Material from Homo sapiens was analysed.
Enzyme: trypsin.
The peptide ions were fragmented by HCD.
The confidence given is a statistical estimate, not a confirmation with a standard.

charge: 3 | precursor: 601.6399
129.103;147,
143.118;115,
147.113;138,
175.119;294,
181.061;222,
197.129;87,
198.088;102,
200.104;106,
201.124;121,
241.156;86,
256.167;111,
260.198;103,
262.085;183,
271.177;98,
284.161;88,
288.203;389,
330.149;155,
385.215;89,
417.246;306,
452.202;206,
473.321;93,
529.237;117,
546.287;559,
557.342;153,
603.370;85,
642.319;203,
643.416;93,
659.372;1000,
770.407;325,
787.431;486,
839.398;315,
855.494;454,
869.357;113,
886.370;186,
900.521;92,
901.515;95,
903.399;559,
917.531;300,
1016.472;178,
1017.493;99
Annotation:
175.119 y1 +R
288.203 y2 +L
417.246 y3 +E
546.287 y4 +E
659.372 y5 +L
787.431 y6 +Q
900.521 y7 +L
262.085 b2 +NM(+15.99)
903.399 b7
452.202 b7++
271.177 y2-NH3
770.407 y6-NH3
385.215 y6-H2O++
198.088 b2-CH4SO
839.398 b7-CH4SO
886.370 b7-NH3
529.237 internal REQD
Candidates, best first:
1) NM(+15.99)IREQDLQLEELR: 99%
Modifications: oxidation on M2
Elemental formula: C74H127N23O27S
Mass error: -0.8 ppm
Share of listed intensity explained: 61%
Bond coverage: 8 of 13
Protein match: General vesicular transport factor p115 (USO1, O60763)
Position in protein: 657-670
Taxon: Homo sapiens
Observed mass: 1801.898 Da
Residues the ladder does not order: N1-M2, I3-D7